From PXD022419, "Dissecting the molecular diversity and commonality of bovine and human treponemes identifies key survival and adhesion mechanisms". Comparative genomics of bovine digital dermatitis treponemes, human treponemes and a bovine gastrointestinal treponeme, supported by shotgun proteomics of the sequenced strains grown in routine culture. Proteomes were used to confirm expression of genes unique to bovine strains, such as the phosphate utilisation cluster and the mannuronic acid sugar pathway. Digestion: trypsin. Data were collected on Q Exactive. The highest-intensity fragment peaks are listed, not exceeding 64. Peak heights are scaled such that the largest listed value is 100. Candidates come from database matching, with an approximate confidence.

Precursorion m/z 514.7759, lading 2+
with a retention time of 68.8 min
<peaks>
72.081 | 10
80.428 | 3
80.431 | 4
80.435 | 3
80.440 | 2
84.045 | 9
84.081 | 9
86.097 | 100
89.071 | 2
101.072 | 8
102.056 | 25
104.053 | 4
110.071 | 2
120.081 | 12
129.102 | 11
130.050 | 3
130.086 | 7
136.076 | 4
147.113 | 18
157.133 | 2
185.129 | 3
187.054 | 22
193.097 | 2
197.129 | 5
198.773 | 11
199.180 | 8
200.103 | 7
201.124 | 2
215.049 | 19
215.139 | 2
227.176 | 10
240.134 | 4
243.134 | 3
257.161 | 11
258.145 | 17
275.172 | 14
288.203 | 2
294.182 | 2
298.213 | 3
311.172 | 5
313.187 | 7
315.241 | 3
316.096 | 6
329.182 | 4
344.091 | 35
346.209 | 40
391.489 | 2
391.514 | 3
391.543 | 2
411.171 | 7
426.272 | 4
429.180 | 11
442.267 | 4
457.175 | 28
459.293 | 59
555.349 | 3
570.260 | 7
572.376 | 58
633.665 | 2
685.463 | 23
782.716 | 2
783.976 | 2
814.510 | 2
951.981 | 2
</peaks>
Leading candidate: C[Pyro-carbamidomethyl]AELLLAQK
Reliability: moderate
Observed mass: 1027.537 Da
Fragment ions:
m/z 147.113: y1
m/z 275.172: y2
m/z 346.209: y3
m/z 459.293: y4
m/z 572.376: y5
m/z 685.463: y6
m/z 814.510: y7
m/z 215.049: b2
m/z 344.091: b3
m/z 457.175: b4
m/z 570.260: b5
m/z 129.102: y1-H2O
m/z 130.086: y1-NH3
m/z 257.161: y2-H2O
m/z 258.145: y2-NH3
m/z 329.182: y3-NH3
m/z 442.267: y4-NH3
m/z 555.349: y5-NH3
m/z 187.054: a2
m/z 316.096: a3
m/z 429.180: a4
m/z 157.133: internal LA-CO
m/z 185.129: internal LA
m/z 199.180: internal LL-CO
m/z 200.103: internal AQ
m/z 215.139: internal EL-CO
m/z 227.176: internal LL
m/z 243.134: internal EL
m/z 298.213: internal LLA
m/z 313.187: internal LAQ
m/z 426.272: internal LLAQ
m/z 84.045: Imm-E-H2O
m/z 84.081: Imm-K-NH3
m/z 86.097: Imm-L/I
m/z 101.072: Imm-Q
m/z 102.056: Imm-E